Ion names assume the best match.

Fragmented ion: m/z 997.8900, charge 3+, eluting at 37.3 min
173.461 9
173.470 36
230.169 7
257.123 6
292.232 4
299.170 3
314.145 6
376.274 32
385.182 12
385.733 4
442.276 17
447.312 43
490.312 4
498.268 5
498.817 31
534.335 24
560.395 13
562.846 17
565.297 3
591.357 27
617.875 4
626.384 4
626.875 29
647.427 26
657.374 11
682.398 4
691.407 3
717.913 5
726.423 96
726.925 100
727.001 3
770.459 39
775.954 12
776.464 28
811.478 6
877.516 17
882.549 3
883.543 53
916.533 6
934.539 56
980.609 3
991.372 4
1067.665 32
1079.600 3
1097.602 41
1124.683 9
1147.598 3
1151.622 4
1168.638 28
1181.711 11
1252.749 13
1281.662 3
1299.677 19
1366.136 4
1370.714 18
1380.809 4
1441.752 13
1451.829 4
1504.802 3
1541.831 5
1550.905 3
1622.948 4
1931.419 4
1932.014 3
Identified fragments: 934.539: y_7 | 883.543: b_7 | 447.312: y_2 | 1097.602: y_8 | 770.459: b_6 | 376.274: y_1 | 1067.665: b_9 | 776.464: y_5 | 1168.638: y_9 | 647.427: y_4 | 1299.677: y_10 | 1370.714: y_11 | 877.516: y_6 | 1252.749: b_12 | 1441.752: y_12 | 560.395: y_3 | 657.374: b_5 | 1181.711: b_11 | 1124.683: b_10 | 230.169: whole tag | 257.123: int(GAQ) | 916.533: y_7-H2O | 314.145: int(GGAQ) | 1380.809: b_13 | 1151.622: y_9-NH3 | 1451.829: b_14 | 299.170: int(QAV) | 1281.662: y_10-H2O | 1079.600: y_8-H2O | 1550.905: b_15
Top candidate: [+229.1629]-VGAEAIILAGGAQAVAAMAYGTESIAK[+229.1629] (prob. 0.99)
Elemental formula: C127[13C]8H225N31[15N]2O40S
Monoisotopic mass: 2990.6516 Da
Protein: Histidine biosynthesis trifunctional protein (CTHT_0060690, G0SF38)
Residues: 609-635
Precursor neutral mass: 2990.648 Da
Residues whose order the peaks leave open: V1-A5, L8-A9

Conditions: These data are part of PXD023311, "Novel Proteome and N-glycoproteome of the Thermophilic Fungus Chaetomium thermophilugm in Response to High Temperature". Biological source: Thermochaetoides thermophila. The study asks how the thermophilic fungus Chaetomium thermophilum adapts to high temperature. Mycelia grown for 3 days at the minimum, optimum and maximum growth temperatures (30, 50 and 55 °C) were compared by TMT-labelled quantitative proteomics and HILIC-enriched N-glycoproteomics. Recorded for this sample: strain: CGMCC 3.17990; material: mycelium; medium: CCM medium; time: 3 days growth; temperature: 30, 50 and 55 °C mixed in one TMT set; fraction: 2. Digestion: trypsin. These are HCD spectra acquired on Q Exactive Plus.